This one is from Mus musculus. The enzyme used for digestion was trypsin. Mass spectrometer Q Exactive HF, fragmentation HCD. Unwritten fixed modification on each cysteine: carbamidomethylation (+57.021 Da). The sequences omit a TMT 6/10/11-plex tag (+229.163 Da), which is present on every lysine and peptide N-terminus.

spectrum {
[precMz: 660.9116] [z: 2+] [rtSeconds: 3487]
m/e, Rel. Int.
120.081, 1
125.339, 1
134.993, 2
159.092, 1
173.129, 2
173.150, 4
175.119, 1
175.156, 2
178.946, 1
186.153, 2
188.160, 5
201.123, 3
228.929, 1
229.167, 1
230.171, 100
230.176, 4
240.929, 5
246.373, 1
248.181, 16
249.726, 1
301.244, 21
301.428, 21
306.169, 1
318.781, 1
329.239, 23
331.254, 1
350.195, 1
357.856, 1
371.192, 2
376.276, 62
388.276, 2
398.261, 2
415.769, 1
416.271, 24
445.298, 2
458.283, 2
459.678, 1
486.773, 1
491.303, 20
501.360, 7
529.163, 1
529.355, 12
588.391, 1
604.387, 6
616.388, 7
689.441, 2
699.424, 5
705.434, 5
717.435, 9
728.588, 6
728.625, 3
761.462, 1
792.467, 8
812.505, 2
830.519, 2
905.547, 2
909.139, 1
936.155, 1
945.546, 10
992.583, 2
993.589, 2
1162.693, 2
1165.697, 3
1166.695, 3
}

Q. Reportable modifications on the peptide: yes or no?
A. Yes, as follows: deamidation on N7.

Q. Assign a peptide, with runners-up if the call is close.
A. VSISTLN[+0.9840]K
Conf.: confident

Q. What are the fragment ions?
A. 376.276 -> y1, 491.303 -> y2, 604.387 -> y3, 705.434 -> y4, 792.467 -> y5, 905.547 -> y6, 992.583 -> y7, 329.239 -> b1, 416.271 -> b2, 529.355 -> b3, 616.388 -> b4, 717.435 -> b5, 830.519 -> b6, 945.546 -> b7, 398.261 -> b2-H2O, 699.424 -> b5-H2O, 812.505 -> b6-H2O, 301.244 -> a1, 388.276 -> a2, 501.360 -> a3, 588.391 -> a4, 689.441 -> a5, 173.129 -> internal SI-CO, 201.123 -> internal SI, 230.171 -> intact tag, 993.589 -> y7 iso1